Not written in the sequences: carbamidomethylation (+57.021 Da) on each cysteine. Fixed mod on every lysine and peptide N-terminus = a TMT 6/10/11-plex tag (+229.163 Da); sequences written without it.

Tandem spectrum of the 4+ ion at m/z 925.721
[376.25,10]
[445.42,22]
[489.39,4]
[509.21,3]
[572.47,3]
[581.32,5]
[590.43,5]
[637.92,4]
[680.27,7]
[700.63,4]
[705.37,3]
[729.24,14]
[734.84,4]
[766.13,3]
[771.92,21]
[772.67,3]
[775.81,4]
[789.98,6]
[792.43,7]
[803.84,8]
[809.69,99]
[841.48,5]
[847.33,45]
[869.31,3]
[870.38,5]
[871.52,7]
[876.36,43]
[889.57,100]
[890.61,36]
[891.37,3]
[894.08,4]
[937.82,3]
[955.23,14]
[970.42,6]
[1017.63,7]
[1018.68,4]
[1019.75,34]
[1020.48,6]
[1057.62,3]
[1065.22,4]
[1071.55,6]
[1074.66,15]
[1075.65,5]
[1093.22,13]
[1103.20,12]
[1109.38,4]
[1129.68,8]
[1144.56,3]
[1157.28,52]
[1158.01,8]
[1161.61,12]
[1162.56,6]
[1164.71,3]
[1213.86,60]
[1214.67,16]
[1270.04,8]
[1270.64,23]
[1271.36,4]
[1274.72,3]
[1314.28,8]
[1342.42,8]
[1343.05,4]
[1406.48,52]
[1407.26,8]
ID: NIIMPEEEHQQNSEEFQIISGQPSDTLK (confidence 0.99)
Modified residues: only the fixed ones
Cleavages seen: 16 of 27
From protein: Zinc finger protein 407 (ZNF407, Q9C0G0)
Residues: 1093-1120
Observed mass: 3698.855 Da
Residues whose order the peaks leave open: N1-Q11, S13-E14
Assigned peaks:
[376.25,10] <y1>
[445.42,22] <y6 2+>
[489.39,4] <y2>
[509.21,3] <?>
[572.47,3] <?>
[581.32,5] <y9 2+>
[590.43,5] <y3>
[637.92,4] <y10 2+>
[680.27,7] <?>
[700.63,4] <?>
[705.37,3] <y4>
[729.24,14] <?>
[734.84,4] <?>
[766.13,3] <?>
[771.92,21] <?>
[772.67,3] <?>
[775.81,4] <?>
[789.98,6] <b11 2+>
[792.43,7] <y5>
[803.84,8] <?>
[809.69,99] <?>
[841.48,5] <?>
[847.33,45] <b12 2+>
[869.31,3] <?>
[870.38,5] <?>
[871.52,7] <y6-H2O>
[876.36,43] <?>
[889.57,100] <y6>
[890.61,36] <y6 iso1>
[891.37,3] <?>
[894.08,4] <?>
[937.82,3] <?>
[955.23,14] <b14 2+>
[970.42,6] <?>
[1017.63,7] <y7>
[1018.68,4] <y7 iso1>
[1019.75,34] <b15 2+>
[1020.48,6] <?>
[1057.62,3] <y8-NH3>
[1065.22,4] <?>
[1071.55,6] <?>
[1074.66,15] <y8>
[1075.65,5] <y8 iso1>
[1093.22,13] <b16 2+>
[1103.20,12] <?>
[1109.38,4] <?>
[1129.68,8] <?>
[1144.56,3] <?>
[1157.28,52] <b17 2+>
[1158.01,8] <?>
[1161.61,12] <y9>
[1162.56,6] <y9 iso1>
[1164.71,3] <?>
[1213.86,60] <b18 2+>
[1214.67,16] <?>
[1270.04,8] <b19 2+>
[1270.64,23] <?>
[1271.36,4] <?>
[1274.72,3] <y10>
[1314.28,8] <?>
[1342.42,8] <b21 2+>
[1343.05,4] <?>
[1406.48,52] <b22 2+>
[1407.26,8] <?>

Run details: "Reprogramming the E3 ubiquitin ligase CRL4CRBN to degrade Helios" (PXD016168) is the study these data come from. The sample was obtained from Homo sapiens. The sample: run type: fraction series; strain: Jurkat; material: cells; health: T-cell acute lymphoblastic leukemia cell line; time: 4 hours; tmt channels: vehicle (DMSO) x3, ALV1 1 µM, ALV2 1 µM; fraction: 7. Proteins were cut into peptides with trypsin. The peptide ions were fragmented by CID; the mass spectrometer was Orbitrap Fusion Lumos. Fragment m/z values are accurate only to about 0.5.